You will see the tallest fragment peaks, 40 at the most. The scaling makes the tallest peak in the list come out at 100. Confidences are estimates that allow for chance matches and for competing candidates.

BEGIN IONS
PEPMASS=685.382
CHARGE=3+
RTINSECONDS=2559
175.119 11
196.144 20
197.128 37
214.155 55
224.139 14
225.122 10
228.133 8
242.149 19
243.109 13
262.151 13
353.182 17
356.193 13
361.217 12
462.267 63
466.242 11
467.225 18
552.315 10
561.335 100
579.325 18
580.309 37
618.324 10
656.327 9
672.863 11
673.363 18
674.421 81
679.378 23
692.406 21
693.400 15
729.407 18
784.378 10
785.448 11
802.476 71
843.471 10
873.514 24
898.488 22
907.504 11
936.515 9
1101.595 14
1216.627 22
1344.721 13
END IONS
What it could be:
1. QIQNIIKDNNAQIVTVSR	confident
Modified residues: none | Chemical formula: C87H152N28O29 | Monoisotopic mass: 2053.1280 Da | Explained intensity: 87% | Protein: Acetolactate synthase small subunit (SAMN05192540_2743, A0A1H4R2H6) | Location: 104-121 | Precursor neutral mass: 2053.124 Da
Marked peaks:
  175.119 y1
  262.151 y2
  361.217 y3
  462.267 y4
  561.335 y5
  674.421 y6
  802.476 y7
  873.514 y8
  1101.595 y10
  1216.627 y11
  1344.721 y12
  672.863 y12²⁺
  729.407 y13²⁺
  242.149 b2
  785.448 y7-NH3
  898.488 y16-NH3²⁺
  224.139 b2-H2O
  225.122 b2-NH3
  353.182 b3-NH3
  466.242 b4-H2O
  467.225 b4-NH3
  579.325 b5-H2O
  580.309 b5-NH3
  692.406 b6-H2O
  936.515 b8-NH3
  618.324 b11-NH3²⁺
  214.155 a2
  679.378 precursor-H2O³⁺
  228.133 internal NI
  243.109 internal QN
  356.193 internal IQN
  673.363 y12²⁺+i

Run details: The biological material was derived from Maribacter sp. MAR_2009_72. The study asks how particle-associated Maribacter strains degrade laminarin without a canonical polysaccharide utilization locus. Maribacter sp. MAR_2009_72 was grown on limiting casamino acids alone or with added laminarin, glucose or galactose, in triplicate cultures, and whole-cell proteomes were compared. Digestion enzyme: trypsin. Acquired on Q Exactive HF with HCD.